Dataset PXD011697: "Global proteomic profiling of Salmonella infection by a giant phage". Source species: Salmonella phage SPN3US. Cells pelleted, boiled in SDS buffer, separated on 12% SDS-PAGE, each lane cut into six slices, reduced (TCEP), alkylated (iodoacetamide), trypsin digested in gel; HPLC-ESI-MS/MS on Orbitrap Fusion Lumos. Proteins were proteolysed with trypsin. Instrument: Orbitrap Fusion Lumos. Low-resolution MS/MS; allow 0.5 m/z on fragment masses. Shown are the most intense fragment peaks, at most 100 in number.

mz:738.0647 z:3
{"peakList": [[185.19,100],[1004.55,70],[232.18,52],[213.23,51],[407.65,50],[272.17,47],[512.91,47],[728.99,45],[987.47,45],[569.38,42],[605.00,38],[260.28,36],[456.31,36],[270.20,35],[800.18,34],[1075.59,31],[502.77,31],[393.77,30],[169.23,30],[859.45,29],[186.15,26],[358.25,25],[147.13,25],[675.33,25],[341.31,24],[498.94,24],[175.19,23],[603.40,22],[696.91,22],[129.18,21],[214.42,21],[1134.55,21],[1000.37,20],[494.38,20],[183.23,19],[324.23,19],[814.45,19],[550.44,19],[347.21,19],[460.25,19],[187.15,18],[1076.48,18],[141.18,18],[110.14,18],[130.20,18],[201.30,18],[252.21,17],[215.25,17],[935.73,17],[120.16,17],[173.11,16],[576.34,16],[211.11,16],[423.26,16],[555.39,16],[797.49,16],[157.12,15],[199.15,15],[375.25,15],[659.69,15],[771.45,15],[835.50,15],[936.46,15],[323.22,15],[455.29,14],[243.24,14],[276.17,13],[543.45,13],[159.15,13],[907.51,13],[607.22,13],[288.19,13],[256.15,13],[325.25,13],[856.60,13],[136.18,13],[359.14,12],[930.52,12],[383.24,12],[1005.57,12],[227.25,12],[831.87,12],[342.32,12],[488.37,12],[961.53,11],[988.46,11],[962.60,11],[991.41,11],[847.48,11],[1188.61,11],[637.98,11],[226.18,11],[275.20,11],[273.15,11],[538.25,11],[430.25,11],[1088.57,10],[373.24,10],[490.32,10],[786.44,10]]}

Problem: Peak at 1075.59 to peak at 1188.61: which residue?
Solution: Here the gap is 113.02, a match for leucine or isoleucine (L/I) with its residue mass of 113.08.

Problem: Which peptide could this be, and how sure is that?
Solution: RRDDTAVPLLAPNQDVYLR
Conf.: 0.99

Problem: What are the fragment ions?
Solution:
ion	m/z
y1	175.19
y2	288.19
y4	550.44
y7	907.51
y8	1004.55
y8^2	502.77
y9	1075.59
y9^2	538.25
y10	1188.61
y15^2	835.50
b4^2	272.17
b6^2	358.25
b7	814.45
b7^2	407.65
b8^2	456.31
b9^2	512.91
b10^2	569.38
b11^2	605.00
b15^2	831.87
y2-18	270.20
a1	129.18
y1-18 or b2^2	157.12
imm Y	136.18
y8 iso1	1005.57
y9 iso1	1076.48

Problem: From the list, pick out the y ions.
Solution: y1, y2, y4, y7, y8, y9, y10 and y15.

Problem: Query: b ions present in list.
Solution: b4, b6, b7, b8, b9, b10, b11 and b15.

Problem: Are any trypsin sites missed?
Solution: The count is 2, after R1 and R2.

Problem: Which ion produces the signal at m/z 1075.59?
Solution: The signal at m/z 1075.59 is annotated y9: the last 9 residues (APNQDVYLR), charge 1+.